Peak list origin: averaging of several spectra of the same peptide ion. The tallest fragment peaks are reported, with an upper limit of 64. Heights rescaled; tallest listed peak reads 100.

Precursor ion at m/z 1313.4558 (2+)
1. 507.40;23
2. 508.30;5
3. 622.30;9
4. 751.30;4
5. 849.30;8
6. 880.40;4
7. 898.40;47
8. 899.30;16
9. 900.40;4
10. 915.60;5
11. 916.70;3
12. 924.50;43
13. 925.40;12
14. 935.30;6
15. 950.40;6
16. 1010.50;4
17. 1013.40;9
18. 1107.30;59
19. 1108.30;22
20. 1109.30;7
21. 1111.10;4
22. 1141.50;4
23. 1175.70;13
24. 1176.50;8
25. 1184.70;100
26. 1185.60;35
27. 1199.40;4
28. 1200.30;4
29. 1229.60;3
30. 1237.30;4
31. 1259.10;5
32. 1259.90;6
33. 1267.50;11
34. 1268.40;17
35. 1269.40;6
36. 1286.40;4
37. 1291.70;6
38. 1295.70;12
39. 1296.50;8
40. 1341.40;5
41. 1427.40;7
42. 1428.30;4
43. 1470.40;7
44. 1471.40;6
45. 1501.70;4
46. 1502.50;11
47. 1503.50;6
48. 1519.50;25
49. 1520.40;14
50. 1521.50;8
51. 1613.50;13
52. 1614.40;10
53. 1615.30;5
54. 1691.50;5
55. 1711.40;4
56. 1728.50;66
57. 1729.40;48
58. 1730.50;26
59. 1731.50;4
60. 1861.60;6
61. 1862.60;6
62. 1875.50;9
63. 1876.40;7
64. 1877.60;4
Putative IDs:
* C(+39.99)DSGC(+57.02)TDRGDC(+57.02)C(+57.02)WDFEDTC(+57.02)VK, probability 99%
PTMs: cyclised carbamidomethylation on C1, carbamidomethylation on C5, carbamidomethylation on C11, carbamidomethylation on C12 and carbamidomethylation on C19
Theoretical neutral mass: 2624.8971 Da
Explained intensity: 70%
Bonds covered: 11 of 20
Stretches of unproven order: C1-D2, S3-D7, G9-D10, T18-K21
Peak assignments:
y19++: 1184.70
b14: 1728.50
b10: 1107.30
b14 iso1: 1729.40
y7: 898.40
y14++: 924.50
y11: 1519.50
y4: 507.40
b10 iso1: 1108.30
y7 iso1: 899.30
y11 iso1: 1520.40
y19-H2O++: 1175.70
b13: 1613.50
y11-NH3: 1502.50
b11: 1267.50
b13 iso1: 1614.40
y5: 622.30
b15: 1875.50
y8: 1013.40
b15 iso1: 1876.40
b12: 1427.40
b8: 935.30
y11-NH3 iso1: 1503.50
y13: 1691.50
y4 iso1: 508.30
y6: 751.30
b12 iso1: 1428.30
b14-NH3: 1711.40
y7-H2O: 880.40
y9: 1199.40

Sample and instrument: Organism(s): Rattus norvegicus. Which fragmentation method? CID. Fragment tolerance: 0.5 m/z.